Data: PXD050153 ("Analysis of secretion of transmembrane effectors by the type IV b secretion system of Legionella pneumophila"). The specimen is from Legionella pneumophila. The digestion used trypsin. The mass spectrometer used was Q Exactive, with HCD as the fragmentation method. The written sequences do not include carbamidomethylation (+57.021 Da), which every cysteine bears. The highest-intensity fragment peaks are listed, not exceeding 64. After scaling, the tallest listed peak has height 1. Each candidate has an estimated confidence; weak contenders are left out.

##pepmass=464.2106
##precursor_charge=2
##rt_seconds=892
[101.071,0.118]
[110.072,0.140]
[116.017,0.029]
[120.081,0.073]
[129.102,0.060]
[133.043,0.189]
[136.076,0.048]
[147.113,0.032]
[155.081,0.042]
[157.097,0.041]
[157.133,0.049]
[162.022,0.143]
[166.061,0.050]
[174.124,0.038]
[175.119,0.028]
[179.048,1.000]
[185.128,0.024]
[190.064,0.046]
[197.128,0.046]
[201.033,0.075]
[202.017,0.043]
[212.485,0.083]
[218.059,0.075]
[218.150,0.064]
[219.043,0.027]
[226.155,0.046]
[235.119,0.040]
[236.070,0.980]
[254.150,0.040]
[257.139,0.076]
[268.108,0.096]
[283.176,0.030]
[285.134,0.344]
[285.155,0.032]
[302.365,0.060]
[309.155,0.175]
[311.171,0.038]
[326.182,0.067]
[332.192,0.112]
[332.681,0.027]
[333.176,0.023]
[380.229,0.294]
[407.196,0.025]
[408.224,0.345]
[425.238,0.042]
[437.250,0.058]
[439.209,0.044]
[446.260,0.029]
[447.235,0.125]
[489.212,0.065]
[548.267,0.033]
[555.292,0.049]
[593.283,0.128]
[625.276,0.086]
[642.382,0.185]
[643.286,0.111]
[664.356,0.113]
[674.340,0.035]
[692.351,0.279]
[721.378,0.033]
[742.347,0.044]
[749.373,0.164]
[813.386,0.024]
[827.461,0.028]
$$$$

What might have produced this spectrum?
#1 FHPGPGVGC | firm

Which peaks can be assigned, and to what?
y1 at 179.05, y2 at 236.07, y5 at 489.21, y7 at 643.29, b2 at 285.13, b4 at 439.21, b6 at 593.28, b7 at 692.35, b8 at 749.37, y2-H2O at 218.06, b7-H2O at 674.34, a2 at 257.14, a7 at 664.36, a8 at 721.38, int. GV-CO at 129.10, int. PG at 155.08, int. GV at 157.10, int. HP at 235.12, int. PGV at 254.15, int. PGPG at 309.16, int. GPGV at 311.17, int. PGPGV at 408.22, immonium H at 110.07, immonium F at 120.08, immonium C(cam) at 133.04

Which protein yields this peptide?
Large ribosomal subunit protein bL27 (rpmA, Q5ZS69), residues 45 to 53.

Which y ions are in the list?
y1, y2, y5 and y7.

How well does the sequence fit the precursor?
m/z calculated: 464.2107. Resulting error: -0.2 ppm.

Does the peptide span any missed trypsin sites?
There are none.